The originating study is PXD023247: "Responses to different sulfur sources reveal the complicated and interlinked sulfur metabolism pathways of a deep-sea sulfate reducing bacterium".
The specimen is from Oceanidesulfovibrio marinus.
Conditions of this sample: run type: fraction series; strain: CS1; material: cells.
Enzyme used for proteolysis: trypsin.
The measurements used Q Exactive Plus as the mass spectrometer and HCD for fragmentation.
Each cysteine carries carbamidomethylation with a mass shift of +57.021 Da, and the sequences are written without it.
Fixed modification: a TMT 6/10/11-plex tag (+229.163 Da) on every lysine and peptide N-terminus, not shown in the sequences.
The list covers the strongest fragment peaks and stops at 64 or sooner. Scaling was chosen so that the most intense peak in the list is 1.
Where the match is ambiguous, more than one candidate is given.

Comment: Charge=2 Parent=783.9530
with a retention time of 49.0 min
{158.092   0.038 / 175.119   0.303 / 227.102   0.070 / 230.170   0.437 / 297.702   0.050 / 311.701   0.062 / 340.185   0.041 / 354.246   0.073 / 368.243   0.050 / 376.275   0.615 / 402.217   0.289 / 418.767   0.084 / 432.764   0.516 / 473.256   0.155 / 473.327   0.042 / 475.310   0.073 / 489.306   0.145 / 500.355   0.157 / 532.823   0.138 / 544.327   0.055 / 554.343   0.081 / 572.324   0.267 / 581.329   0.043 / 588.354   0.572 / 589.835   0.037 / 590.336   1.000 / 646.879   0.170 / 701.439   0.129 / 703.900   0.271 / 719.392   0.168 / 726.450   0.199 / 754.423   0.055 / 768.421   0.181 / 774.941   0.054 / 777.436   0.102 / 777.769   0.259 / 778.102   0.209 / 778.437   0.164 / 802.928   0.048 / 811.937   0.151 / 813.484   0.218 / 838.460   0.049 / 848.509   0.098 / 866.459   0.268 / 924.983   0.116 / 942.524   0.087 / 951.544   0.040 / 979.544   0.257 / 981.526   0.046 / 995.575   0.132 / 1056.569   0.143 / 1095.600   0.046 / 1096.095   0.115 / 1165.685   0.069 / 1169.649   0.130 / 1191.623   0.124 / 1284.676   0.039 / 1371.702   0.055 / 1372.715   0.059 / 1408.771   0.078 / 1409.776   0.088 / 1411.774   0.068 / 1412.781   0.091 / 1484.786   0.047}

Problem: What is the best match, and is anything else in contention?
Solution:
1. GDAVFFLPDK, near certain

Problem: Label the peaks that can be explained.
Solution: 230.170 intact tag | 376.275 y1 | 402.217 b2 | 473.256 b3 | 544.327 a4 | 572.324 b4 | 588.354 y3 | 701.439 y4 | 719.392 b5 | 774.941 precursor-18^2 | 838.460 a6 | 848.509 y5 | 866.459 b6 | 951.544 a7 | 979.544 b7 | 995.575 y6 | 1165.685 y8 | 1191.623 b9

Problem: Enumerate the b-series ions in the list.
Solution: b2, b3, b4, b5, b6, b7 and b9.

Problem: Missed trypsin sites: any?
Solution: There are none.

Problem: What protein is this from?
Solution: quinolinate synthase (DQK91_05575, A0A6P1ZJ89), residues 152 to 161 (not unique: other genes encoding it, 1).